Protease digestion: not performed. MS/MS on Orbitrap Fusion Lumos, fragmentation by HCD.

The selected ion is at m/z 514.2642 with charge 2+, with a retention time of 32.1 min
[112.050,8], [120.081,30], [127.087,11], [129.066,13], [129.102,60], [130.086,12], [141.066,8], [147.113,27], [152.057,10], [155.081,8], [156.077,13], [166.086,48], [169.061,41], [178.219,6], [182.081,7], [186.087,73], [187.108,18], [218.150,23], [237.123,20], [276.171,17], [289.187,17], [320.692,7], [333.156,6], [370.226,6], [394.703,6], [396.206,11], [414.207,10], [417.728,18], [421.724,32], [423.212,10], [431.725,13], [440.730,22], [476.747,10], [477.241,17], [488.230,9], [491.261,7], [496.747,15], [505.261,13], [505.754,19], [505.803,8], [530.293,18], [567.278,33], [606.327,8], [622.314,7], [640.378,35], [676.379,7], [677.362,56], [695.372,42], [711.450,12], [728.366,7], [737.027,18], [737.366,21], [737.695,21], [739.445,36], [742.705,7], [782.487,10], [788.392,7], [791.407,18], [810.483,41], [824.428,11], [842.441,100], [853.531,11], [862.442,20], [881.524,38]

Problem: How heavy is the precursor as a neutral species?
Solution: With 1.00728 as the proton mass, (m/z − 1.00728) × 2 = 1026.514 Da.

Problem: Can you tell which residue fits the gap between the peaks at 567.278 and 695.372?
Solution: The spacing comes out at 128.094. That corresponds to lysine (K), residue mass 128.095.

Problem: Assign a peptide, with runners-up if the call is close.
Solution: GQFKKSDAF, probability 99%

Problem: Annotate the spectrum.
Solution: 166.086 y1; 237.123 y2; 567.278 y5; 695.372 y6; 842.441 y7; 421.724 y7²⁺; 186.087 b2; 333.156 b3; 676.379 b6; 791.407 b7; 396.206 b7²⁺; 862.442 b8; 431.725 b8²⁺; 677.362 y6-H2O; 824.428 y7-H2O; 476.747 y8-H2O²⁺; 477.241 y8-NH3²⁺; 169.061 b2-NH3; 423.212 b8-NH3²⁺; 505.261 precursor-H2O²⁺; 505.754 precursor-NH3²⁺; 276.171 internal-FK; 120.081 imm(F)

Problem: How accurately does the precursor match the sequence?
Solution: theoretical_mz=514.2640; error=+0.4 ppm.